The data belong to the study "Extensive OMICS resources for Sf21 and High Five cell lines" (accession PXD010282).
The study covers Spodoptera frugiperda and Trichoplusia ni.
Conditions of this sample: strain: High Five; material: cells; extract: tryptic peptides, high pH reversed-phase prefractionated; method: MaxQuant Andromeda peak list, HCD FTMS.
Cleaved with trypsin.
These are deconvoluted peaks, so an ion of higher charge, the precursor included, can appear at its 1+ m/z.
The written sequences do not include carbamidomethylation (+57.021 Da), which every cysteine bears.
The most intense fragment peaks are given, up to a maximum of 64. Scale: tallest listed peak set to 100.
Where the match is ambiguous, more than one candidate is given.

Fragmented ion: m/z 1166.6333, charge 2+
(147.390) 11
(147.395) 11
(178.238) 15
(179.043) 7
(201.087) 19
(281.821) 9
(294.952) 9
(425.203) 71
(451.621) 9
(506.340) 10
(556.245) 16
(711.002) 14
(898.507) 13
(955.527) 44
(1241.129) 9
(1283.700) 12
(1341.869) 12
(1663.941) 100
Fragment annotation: y8 at 898.507, y9 at 955.527, y12 at 1283.700, y16 at 1663.941, b4 at 425.203, b5 at 556.245, internal-AE at 201.087
Rank 1: (-17.03)-QIAEMLPGILSQLGPEGLNQLK
Assignment confidence: 0.90
Lower-ranked matches: none in contention
Elemental formula: C104H174N26O32S
Mass error: +0.5 ppm
Intensity explained: 70%
Precursor neutral mass: 2331.252 Da